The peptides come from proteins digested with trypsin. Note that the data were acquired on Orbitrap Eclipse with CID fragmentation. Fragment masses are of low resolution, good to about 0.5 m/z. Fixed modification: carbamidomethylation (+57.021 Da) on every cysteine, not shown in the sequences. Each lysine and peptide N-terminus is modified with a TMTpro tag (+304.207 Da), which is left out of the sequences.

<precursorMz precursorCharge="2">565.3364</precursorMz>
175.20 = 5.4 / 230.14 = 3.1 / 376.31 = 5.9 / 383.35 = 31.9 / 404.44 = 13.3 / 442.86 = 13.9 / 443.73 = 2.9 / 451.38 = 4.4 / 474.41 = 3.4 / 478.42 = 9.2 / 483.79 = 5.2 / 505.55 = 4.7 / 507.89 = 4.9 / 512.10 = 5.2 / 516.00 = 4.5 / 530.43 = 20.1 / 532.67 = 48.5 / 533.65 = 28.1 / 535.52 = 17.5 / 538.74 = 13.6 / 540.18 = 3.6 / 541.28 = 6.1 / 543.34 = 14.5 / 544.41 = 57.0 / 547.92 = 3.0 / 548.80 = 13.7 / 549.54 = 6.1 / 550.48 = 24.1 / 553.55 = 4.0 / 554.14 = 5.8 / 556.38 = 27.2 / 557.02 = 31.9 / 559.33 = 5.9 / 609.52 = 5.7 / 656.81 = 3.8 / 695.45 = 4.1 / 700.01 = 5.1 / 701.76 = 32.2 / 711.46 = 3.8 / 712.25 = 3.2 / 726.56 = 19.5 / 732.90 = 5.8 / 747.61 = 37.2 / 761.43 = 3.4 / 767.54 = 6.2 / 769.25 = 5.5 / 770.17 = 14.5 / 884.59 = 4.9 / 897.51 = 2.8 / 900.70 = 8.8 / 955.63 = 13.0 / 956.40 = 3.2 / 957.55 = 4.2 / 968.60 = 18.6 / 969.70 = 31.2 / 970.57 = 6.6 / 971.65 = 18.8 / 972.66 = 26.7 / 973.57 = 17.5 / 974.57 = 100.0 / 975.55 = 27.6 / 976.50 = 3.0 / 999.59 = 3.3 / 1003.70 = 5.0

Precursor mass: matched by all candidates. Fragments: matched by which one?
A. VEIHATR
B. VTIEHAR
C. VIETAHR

Answer: B, VTIEHAR.

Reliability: 95%
What each peak is:
ion	m/z
y(1)	175.20
a(1)	376.31
y(3)	383.35
b(1)	404.44
b(5)++	442.86
b(6)++	478.42
b(2)	505.55
prec-H2O++	556.38
y(6)	726.56
b(4)	747.61
b(5)	884.59
b(6)	955.63